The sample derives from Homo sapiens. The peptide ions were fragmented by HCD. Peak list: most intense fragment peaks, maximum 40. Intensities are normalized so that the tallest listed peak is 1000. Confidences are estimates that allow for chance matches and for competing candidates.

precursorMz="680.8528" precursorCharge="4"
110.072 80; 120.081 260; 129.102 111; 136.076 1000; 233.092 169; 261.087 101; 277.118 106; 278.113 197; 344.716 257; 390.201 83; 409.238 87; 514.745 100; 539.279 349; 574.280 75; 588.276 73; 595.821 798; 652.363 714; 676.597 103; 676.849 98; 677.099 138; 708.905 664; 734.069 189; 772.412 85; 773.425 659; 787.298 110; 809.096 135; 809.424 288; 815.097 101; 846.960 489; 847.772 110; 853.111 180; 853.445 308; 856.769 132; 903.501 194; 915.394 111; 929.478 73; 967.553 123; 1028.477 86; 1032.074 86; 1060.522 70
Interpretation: YNQDHEKLFELILMEEIRFPR - 0.99
PTMs: none; Elemental formula: C124H190N32O35S; Mass error: +1.1 ppm; Matched intensity: 89%; Species: Homo sapiens; Measured neutral mass: 2719.382 Da; Stretches of unproven order: M14-E15, I17-R21
Ion assignments: imm H 110.072, imm F 120.081, imm Y 136.076, b(2)-NH3 261.087, FE internal 277.118, b(2) 278.113, y(5)²⁺ 344.716, LFE internal 390.201, y(6)²⁺ 409.238, b(8)²⁺ 514.745, y(8)²⁺ 539.279, b(9)²⁺ 588.276, y(9)²⁺ 595.821, y(10)²⁺ 652.363, parent-NH3⁴⁺ 676.597, parent-NH3⁴⁺ 13C 676.849, parent-NH3⁴⁺ 13C2 677.099, y(11)²⁺ 708.905, y(17)³⁺ 734.069, y(18)³⁺ 772.412, y(12)²⁺ 773.425, b(6) 787.298, y(19)³⁺ 815.097, y(13)²⁺ 846.960, y(20)³⁺ 853.111, y(20)³⁺ 13C 853.445, y(14)²⁺ 903.501, b(7) 915.394, y(7)-NH3 929.478, y(15)²⁺ 967.553, b(8) 1028.477, y(16)²⁺ 1032.074, y(8)-NH3 1060.522